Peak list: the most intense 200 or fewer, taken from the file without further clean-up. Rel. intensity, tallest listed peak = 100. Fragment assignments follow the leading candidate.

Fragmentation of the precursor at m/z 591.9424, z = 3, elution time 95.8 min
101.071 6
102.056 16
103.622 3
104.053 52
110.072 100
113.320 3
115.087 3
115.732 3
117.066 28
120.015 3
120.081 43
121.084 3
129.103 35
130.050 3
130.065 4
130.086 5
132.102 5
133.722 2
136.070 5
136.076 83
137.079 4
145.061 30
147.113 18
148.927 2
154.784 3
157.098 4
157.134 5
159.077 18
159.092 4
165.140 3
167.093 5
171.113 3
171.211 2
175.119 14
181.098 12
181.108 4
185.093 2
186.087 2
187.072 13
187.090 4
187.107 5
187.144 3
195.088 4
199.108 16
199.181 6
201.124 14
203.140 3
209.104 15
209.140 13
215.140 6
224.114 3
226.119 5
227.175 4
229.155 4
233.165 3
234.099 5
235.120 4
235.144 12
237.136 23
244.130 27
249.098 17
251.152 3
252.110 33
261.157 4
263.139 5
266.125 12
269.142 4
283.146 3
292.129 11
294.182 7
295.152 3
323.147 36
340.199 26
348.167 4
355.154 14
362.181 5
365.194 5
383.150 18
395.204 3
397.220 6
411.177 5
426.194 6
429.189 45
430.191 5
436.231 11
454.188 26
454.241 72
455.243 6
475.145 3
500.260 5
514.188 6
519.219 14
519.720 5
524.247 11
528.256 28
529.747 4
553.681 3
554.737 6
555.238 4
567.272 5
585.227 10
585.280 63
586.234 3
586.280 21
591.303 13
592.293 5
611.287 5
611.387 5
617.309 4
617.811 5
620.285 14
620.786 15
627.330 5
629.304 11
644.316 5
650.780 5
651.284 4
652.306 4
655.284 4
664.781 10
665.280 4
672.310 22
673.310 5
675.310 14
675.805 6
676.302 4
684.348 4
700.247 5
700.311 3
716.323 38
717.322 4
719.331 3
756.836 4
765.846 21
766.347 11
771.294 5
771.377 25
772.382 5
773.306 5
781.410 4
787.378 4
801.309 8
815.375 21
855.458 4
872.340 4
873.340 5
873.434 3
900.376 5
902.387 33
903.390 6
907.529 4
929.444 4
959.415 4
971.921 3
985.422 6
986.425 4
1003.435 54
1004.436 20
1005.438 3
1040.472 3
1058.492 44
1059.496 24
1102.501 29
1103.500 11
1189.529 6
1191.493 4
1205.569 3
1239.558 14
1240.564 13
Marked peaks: imm H 110.07, imm Y 136.08, y5 454.24, y6 585.28, y10 1003.44, imm M 104.05, YQH internal 429.19, b10 1058.49, y7 716.32, GGHA internal 323.15, GV-CO internal 129.10, GGH internal 252.11, y9 902.39, b2 145.06, y11 1102.50, a2 117.07, VYQH internal 528.26, b3 244.13, y3 340.20, b7 771.38, b10 M+1 1059.50, HV internal 237.14, b6 672.31, y15 2+ 815.38, y6 M+1 586.28, y14 2+ 765.85, y10 M+1 1004.44, TG internal 159.08, MGGH internal 383.15, imm E 102.06, y12 2+ M+1 620.79, HA internal 209.10, y12 2+ 620.29, y13-H2O 2+ 675.31, y12 1239.56, VT internal 201.12, GE internal 187.07, HV-CO internal 209.14, y12 M+1 1240.56, VY-CO internal 235.14, QH internal 266.13, y14 2+ M+1 766.35, y11 M+1 1103.50, YQ internal 292.13, y10-H2O 985.42, b11 1189.53, imm Q 101.07, y4 397.22, y5 M+1 455.24, y9 M+1 903.39, y13-H2O 2+ M+1 675.81, b3-H2O 226.12, QHV internal 365.19, YQH internal M+1 430.19, GH-CO internal 167.09, y1 132.10, b6 M+1 673.31, a6 644.32, b7 M+1 772.38, VY internal 263.14, GH internal 195.09, GV internal 157.10, imm Y M+1 137.08, y13-H2O 2+ M+2 676.30, b9 929.44, y14-H2O 2+ 756.84, y10-H2O M+1 986.43, HA-CO internal 181.11, b10 2+ 529.75, b6-NH3 655.28, y7 M+1 717.32, b10-H2O 1040.47, y10 M+2 1005.44, y2 203.14, HVTG internal 395.20
Likeliest peptide: SGVYQHVTGEMMGGHAI
Confidence in the match: 99%
Calculated monoisotopic mass: 1772.7974 Da; Precursor mass error: +4.5 ppm; Intensity explained: 72%; Bonds covered: 14 of 16; Protein match: Cathepsin B (CTSB, P07858); Organism: Homo sapiens; Order taken from the database: S1-G2, Y4-Q5

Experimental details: The sample comes from Homo sapiens. The sample: material: stimulated saliva; extract: LysC and trypsin digest; method: nano-LC C18 reversed phase, Q Exactive HF, top12 DDA HCD. Fragmentation method: HCD.